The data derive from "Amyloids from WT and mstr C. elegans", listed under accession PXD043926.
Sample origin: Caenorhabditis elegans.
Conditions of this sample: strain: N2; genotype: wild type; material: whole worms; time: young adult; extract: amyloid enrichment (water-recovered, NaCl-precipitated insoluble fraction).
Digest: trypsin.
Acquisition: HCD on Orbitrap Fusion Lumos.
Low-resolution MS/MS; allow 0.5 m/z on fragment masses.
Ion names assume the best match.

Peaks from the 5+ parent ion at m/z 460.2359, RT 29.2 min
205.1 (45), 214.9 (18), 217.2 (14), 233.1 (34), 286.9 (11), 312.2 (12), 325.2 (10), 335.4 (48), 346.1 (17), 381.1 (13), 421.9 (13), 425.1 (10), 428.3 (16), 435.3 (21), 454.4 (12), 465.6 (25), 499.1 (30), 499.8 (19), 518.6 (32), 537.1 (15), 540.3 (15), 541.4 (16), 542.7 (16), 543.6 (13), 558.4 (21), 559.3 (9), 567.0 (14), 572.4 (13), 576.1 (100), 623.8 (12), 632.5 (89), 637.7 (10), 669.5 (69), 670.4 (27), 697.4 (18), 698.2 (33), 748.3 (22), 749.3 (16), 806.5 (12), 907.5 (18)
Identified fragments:
b(2)+: 217.2
y(4)++: 286.9
b(3)-H2O+: 312.2
y(5)++: 335.4
y(3)+: 435.3
y(7)++: 454.4
b(5)-H2O+: 540.3
b(5)-NH3+: 541.4
b(5)+: 558.4
b(5)+ iso1: 559.3
y(4)+: 572.4
y(9)++: 576.1
y(10)++: 632.5
y(5)+: 669.5
y(5)+ iso1: 670.4
y(11)++: 698.2
y(12)++: 748.3
y(6)+: 806.5
y(7)+: 907.5
Potential peptides:
- ESLNNLMTMLN(deam)KTHPHFIR | 90%
Formula: C100H161N29O29S2; Precursor error: -1.1 ppm; Bond coverage: 11 of 18; Protein match: Myosin-4 (unc-54, P02566); Protein's organism: Caenorhabditis elegans; Observed mass: 2296.143 Da